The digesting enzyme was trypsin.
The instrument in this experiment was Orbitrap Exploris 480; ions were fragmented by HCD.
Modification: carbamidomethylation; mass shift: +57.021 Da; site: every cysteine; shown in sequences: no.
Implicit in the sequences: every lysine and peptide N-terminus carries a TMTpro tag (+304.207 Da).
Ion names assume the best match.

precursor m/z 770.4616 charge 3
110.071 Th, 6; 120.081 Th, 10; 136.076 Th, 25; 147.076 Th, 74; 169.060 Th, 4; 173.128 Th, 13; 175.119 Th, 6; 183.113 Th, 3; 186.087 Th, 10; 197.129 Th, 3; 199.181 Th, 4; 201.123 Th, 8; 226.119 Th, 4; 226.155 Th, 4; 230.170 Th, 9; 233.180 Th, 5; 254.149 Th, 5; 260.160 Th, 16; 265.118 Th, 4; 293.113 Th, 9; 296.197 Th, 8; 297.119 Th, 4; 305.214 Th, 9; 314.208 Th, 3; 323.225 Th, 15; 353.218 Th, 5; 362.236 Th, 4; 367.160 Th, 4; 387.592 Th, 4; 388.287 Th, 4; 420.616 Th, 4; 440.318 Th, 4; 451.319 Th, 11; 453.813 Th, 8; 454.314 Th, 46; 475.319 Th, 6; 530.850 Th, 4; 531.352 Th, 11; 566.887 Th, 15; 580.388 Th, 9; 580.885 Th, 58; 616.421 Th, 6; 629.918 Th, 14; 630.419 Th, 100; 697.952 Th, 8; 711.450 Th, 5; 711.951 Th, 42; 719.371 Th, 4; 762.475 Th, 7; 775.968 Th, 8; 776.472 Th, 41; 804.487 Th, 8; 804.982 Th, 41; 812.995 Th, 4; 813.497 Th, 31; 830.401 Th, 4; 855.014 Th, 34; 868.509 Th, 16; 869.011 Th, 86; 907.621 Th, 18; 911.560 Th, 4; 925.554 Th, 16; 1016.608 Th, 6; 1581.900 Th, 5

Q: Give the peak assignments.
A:
147.076,y1 +Q
260.160,y2 +I
362.236,b1 +G
475.319,b2 +L
907.621,b3 +K
454.314,b3²⁺
531.352,b5²⁺ +PG
580.885,b6²⁺ +V
630.419,b7²⁺ +V
711.951,b8²⁺ +Y
776.472,b9²⁺ +E
804.982,b10²⁺ +G
869.011,b11²⁺ +Q
925.554,b12²⁺ +L
1016.608,b14-H2O²⁺
173.128,int. IS-CO
183.113,int. IS-H2O
186.087,int. GQ
201.123,int. IS
254.149,int. PGV
265.118,int. YE-CO
293.113,int. YE
296.197,int. LIS-H2O
314.208,int. LIS
353.218,int. PGVV
136.076,immonium Y
305.214,tag ion

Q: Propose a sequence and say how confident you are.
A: GLKPGVVYEGQLISIQ
Certainty: very high, 99%

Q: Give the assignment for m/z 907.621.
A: That peak, m/z 907.621, is b3: the first 3 residues (GLK), charge 1+.

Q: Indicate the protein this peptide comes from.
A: Fibronectin (FN1, P02751), residues 670 to 685.